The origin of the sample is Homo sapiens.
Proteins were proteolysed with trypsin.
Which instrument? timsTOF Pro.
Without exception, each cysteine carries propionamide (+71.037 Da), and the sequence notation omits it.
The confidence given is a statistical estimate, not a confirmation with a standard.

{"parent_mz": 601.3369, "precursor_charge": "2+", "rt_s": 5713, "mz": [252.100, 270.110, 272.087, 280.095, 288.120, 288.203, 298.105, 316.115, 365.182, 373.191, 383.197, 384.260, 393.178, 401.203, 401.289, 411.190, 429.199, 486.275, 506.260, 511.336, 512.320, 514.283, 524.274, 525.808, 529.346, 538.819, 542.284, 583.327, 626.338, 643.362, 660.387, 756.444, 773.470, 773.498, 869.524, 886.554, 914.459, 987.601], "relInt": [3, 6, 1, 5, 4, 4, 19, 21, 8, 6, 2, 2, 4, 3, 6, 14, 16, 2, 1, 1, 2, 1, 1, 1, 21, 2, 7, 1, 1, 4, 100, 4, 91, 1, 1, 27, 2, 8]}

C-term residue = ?
Arginine, written R.

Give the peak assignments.
288.203 -> y2 +LR | 401.289 -> y3 +L | 529.346 -> y4 +Q | 660.387 -> y5 +M | 773.470 -> y6 +I | 384.260 -> y3-NH3 | 511.336 -> y4-H2O | 512.320 -> y4-NH3 | 643.362 -> y5-NH3 | 756.444 -> y6-NH3 | 373.191 -> int. QIM | 486.275 -> int. IMQL

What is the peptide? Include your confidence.
1. TAQQIMQLLR (confidence 0.99)

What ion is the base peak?
The signal at m/z 660.387 is annotated y5: the last 5 residues (MQLLR), charge 1+.